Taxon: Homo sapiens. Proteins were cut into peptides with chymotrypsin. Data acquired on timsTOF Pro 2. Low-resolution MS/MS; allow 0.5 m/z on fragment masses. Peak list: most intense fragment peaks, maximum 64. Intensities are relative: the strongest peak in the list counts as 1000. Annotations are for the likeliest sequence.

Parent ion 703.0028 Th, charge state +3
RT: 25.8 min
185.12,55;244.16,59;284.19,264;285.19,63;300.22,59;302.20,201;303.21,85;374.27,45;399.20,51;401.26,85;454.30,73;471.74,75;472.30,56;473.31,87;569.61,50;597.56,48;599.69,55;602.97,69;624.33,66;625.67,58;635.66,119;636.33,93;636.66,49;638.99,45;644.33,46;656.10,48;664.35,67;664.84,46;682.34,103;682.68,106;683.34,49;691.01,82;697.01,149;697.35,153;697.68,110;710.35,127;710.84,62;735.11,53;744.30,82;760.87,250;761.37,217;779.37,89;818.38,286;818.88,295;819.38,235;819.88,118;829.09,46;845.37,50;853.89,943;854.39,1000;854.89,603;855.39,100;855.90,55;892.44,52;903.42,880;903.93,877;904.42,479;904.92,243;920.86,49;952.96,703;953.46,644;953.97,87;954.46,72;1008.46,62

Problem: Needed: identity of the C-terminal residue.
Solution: Q = glutamine.

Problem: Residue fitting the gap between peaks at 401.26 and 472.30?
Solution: The two peaks differ by 71.04; this matches alanine (A), residue mass 71.04.

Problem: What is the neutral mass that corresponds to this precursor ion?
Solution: The calculation (m/z − 1.00728) × 3 returns 2105.987 Da.

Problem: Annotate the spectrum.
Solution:
244.16	y2
664.35	y5
779.37	y6
892.44	y7
624.33	y10 2+
710.35	y12 2+
760.87	y13 2+
818.38	y14 2+
853.89	y15 2+
903.42	y16 2+
952.96	y17 2+
635.66	y17 3+
302.20	b3
401.26	b4
472.30	b5
664.84	b13 2+
185.12	b2-H2O
284.19	b3-H2O
454.30	b5-H2O
697.35	p-H2O 3+

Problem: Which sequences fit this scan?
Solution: TTVVADTGDFHAIDEYKPQ
P(correct): 0.99

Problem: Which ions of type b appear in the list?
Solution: b3, b4, b5 and b13.